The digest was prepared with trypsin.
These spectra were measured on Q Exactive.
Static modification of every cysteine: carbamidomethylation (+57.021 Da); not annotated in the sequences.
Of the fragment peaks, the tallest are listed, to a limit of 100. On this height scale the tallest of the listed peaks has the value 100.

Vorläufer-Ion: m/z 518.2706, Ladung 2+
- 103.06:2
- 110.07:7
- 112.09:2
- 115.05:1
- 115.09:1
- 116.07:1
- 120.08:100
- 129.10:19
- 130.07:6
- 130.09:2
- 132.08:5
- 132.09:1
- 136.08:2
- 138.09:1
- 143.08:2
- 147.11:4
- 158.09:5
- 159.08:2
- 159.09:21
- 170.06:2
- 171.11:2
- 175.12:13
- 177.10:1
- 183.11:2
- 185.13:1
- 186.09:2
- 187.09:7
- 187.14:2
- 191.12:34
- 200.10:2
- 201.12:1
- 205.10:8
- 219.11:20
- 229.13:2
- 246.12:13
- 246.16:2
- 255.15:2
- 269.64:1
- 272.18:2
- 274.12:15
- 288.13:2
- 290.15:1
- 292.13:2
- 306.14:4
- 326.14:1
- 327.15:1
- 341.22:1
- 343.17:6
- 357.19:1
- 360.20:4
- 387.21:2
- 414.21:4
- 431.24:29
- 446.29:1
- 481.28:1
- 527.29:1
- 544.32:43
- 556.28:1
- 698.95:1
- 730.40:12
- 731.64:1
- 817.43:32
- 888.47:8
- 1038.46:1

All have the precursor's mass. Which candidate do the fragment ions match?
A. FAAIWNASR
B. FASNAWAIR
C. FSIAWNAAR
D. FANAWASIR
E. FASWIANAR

Which one? E, FASWIANAR. In terms of matched b and y ions, the counts are 5 for A, 6 for B, 4 for C, 4 for D and 10 for E.

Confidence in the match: 99%
What each peak is: 112.09 is imm R-17 | 120.08 is imm F | 158.09 is y1-17 | 159.09 is imm W | 175.12 is y1 | 185.13 is internal-IA | 186.09 is internal-AN | 191.12 is a2 | 219.11 is b2 | 229.13 is y2-17 | 246.12 is internal-SW-28 | 246.16 is y2 | 274.12 is internal-SW | 288.13 is b3-18 | 306.14 is b3 | 343.17 is y3-17 | 357.19 is y6-17^2 | 360.20 is y3 | 387.21 is internal-SWI | 414.21 is y4-17 | 431.24 is y4 | 527.29 is y5-17 | 544.32 is y5 | 730.40 is y6 | 817.43 is y7 | 888.47 is y8